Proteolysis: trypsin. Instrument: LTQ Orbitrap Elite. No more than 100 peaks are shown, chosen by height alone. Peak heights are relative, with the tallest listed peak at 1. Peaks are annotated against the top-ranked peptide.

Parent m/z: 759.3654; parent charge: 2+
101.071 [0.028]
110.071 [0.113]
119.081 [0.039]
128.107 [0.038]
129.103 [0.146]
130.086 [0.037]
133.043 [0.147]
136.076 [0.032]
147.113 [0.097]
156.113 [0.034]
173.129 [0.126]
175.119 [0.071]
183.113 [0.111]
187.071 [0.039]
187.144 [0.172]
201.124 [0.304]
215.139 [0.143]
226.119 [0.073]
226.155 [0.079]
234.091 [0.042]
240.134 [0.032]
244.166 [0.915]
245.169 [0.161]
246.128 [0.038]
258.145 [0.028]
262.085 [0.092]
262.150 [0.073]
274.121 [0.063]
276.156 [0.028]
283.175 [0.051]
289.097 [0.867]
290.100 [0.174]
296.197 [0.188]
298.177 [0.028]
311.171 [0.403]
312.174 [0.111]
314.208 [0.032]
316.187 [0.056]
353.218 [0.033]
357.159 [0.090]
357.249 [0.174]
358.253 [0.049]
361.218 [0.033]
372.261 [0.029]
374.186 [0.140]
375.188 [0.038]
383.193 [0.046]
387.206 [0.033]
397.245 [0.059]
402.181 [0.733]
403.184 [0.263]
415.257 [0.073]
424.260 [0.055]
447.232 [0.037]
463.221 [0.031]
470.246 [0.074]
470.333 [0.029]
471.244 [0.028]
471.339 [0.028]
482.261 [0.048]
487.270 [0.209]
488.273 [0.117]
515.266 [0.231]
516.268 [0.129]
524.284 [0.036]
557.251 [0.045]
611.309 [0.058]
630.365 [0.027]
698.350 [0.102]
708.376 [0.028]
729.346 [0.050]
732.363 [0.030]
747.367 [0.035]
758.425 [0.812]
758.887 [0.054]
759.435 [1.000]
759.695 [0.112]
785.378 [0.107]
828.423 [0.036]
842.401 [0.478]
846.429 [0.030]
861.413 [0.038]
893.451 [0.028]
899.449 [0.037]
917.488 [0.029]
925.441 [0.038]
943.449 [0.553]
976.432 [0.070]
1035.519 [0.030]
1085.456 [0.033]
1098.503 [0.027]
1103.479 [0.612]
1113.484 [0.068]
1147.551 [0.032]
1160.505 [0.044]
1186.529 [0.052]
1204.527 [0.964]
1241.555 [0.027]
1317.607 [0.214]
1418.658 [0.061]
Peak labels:
175.119 → y1 +R
262.150 → y2 +S
361.218 → y3 +V
524.284 → y4 +Y
698.350 → y6 +SS
785.378 → y7 +S
842.401 → y8 +G
943.449 → y9 +T
1103.479 → y10 +C[Carbamidomethyl]
1204.527 → y11 +T
1317.607 → y12 +I
1418.658 → y13 +T
201.124 → b2 +VT
314.208 → b3 +I
415.257 → b4 +T
925.441 → y9-H2O
463.221 → y9-H2O++
183.113 → b2-H2O
296.197 → b3-H2O
397.245 → b4-H2O
976.432 → b10-H2O
173.129 → a2
187.144 → int(TI-CO)
215.139 → int(TI)
234.091 → int(TC[Carbamidomethyl]-CO)
262.085 → int(TC[Carbamidomethyl])
298.177 → int(TIT-H2O)
316.187 → int(TIT)
133.043 → C(cam) immonium
136.076 → Y immonium
First choice: VTITC[Carbamidomethyl]TGSSSYVSR 0.99
Formula: C62H104N18O24S
Theoretical neutral mass: 1516.7192 Da
Mass error: -1.9 ppm
Share of listed intensity explained: 36%
Bonds covered: 12 of 13